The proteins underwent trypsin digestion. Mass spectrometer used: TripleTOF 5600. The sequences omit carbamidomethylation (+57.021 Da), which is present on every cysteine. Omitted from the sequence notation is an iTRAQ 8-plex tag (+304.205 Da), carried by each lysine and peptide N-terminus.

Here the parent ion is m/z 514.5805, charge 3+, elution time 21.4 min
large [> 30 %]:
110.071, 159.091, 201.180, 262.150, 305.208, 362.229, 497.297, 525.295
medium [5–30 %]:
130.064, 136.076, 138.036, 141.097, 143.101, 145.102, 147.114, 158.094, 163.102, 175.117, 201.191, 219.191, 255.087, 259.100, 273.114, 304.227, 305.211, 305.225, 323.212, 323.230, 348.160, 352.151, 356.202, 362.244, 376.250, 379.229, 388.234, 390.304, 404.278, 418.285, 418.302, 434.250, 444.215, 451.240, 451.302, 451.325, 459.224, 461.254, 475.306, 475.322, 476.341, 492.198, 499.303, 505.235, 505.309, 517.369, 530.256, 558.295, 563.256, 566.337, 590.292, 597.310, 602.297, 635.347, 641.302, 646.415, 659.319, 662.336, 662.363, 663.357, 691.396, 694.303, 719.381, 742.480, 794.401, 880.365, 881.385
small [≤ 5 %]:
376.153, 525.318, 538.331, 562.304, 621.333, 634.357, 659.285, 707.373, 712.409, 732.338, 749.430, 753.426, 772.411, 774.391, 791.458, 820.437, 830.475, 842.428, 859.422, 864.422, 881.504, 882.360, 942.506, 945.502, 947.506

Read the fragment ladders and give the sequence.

Precursor: m/z 514.5805; charge: 3+; neutral mass: 1540.720 Da.

y ladder, starting at 19.018 for water plus a proton, read from the C-terminus:
y1 175.117: +156.099 = R
y2 262.150: +87.033 = S
y4 563.256: +301.106 = a gap that fits D + W (order open)
y5 694.303: +131.047 = M
y6 880.365: +186.062 = W
From the last y ion up to MH+: 661.36 = residues not identified by this step

Here is the b series, read from the N-terminus and starting from a proton (1.007):
b1 362.229: +361.222 = G with the terminal +304.21
b2 525.295: +163.066 = Y
b3 662.363: +137.068 = H

These steps get as far as GYHWM<301.106>SR, leaving the gaps open.

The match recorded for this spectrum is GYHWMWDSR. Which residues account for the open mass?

The gap of 301.106 is WD, calculated 301.106.
Calculated mass 1540.719 Da; observed 1540.720 Da.

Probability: 0.99
Explained peaks:
ion	m/z
imm. H	110.071
imm. Y	136.076
y1-NH3	158.094
imm. W	159.091
y1	175.117
y2	262.150
tag ion	305.211
b1	362.229
a2	497.297
b2	525.295
y4	563.256
a3	634.357
b3	662.363
y5	694.303
y6	880.365